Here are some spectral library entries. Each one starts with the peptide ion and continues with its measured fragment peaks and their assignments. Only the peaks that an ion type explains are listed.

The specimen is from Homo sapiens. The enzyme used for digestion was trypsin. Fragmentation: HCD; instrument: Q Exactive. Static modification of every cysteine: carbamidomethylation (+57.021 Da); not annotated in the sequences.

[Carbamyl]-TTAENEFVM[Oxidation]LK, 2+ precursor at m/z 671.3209
120.081 28 imm(F)
129.102 46 y_1-H2O+
130.086 55 y_1-NH3+
145.061 15 b_1+
145.097 18 TA-CO internal
147.113 63 y_1+
155.081 16 TA-H2O internal
173.092 39 TA internal
201.087 18 AE internal
228.097 100 b_2-H2O+
244.093 19 EN internal
246.108 17 b_2+
260.196 41 y_2+
299.135 48 b_3-H2O+
317.145 33 b_3+
343.234 26 y_3-CH4SO+
394.180 15 FVM[Oxidation] internal
407.232 98 y_3+
442.302 20 y_4-CH4SO+
506.301 47 y_4+
589.371 19 y_5-CH4SO+
653.367 51 y_5+
689.275 23 b_6+
718.412 14 y_6-CH4SO+
782.412 31 y_6+
832.456 44 y_7-CH4SO+
896.454 57 y_7+
961.497 35 y_8-CH4SO+
1007.485 18 y_8-H2O+
1025.495 43 y_8+
1032.535 25 y_9-CH4SO+
1096.530 31 y_9+
1133.577 14 y_10-CH4SO+
Confidence: 0.90

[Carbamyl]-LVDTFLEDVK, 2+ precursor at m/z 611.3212
120.081 7 imm(F)
129.102 96 a_1+
130.086 6 y_1-NH3+
147.113 14 y_1+
157.097 100 b_1+
189.086 2 DT-CO internal
215.102 5 VD internal
217.082 6 DT internal
221.128 3 TF-CO internal
228.170 6 a_2+
233.164 2 FL-CO internal
243.133 2 LE internal
245.076 2 ED internal
246.181 30 y_2+
249.123 3 TF internal
256.165 15 b_2+
261.159 3 FL internal
298.139 7 VDT-H2O internal
316.150 6 VDT internal
346.139 13 DTF-H2O internal
358.160 9 LED internal
361.207 20 y_3+
364.149 10 DTF internal
371.191 5 b_3+
390.199 3 FLE internal
454.229 12 b_4-H2O+
457.227 2 LEDV internal
472.239 9 b_4+
474.733 2 y_8-H2O++
477.234 11 DTFL internal
490.250 19 y_4+
505.229 9 FLED internal
601.296 5 b_5-H2O+
603.334 26 y_5+
750.402 23 y_6+
851.449 24 y_7+
948.465 14 y_8-H2O+
966.476 62 y_8+
1047.533 7 y_9-H2O+
1048.524 2 y_9-NH3+
1065.545 31 y_9+
Confidence: 0.85

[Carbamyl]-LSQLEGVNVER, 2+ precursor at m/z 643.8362
129.102 50 a_1+
157.097 40 b_1+
175.119 30 y_1+
198.087 3 SQ-H2O internal
201.123 15 VE-CO internal
214.119 4 VN internal
216.098 34 SQ internal
226.118 5 b_2-H2O+
229.118 3 VE internal
243.134 4 LE internal
244.129 11 b_2+
311.171 12 SQL-H2O internal
329.181 16 SQL internal
354.177 20 b_3-H2O+
355.161 4 b_3-NH3+
372.187 18 b_3+
403.229 5 y_3+
485.271 4 b_4+
513.271 11 y_9-H2O++
517.273 28 y_4+
616.342 8 y_5+
673.362 72 y_6+
784.394 9 y_7-H2O+
802.405 100 y_7+
915.487 62 y_8+
1043.544 9 y_9+
1130.575 21 y_10+
Confidence: 0.90

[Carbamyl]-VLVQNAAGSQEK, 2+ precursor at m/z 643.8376
129.102 12 y_1-H2O+
143.081 56 b_1+
147.112 9 y_1+
228.170 7 a_2+
256.165 100 b_2+
257.124 7 NAA internal
258.145 7 y_2-H2O+
276.155 5 y_2+
341.218 6 LVQ internal
355.233 16 b_3+
386.204 6 y_3-H2O+
404.214 6 y_3+
457.719 11 y_9-H2O++
491.245 13 y_4+
548.267 38 y_5+
619.304 33 y_6+
668.372 8 b_6+
690.340 25 y_7+
787.357 6 y_8-NH3+
804.383 51 y_8+
915.415 38 y_9-NH3+
932.442 32 y_9+
1031.510 28 y_10+
1144.593 11 y_11+
Confidence: 0.90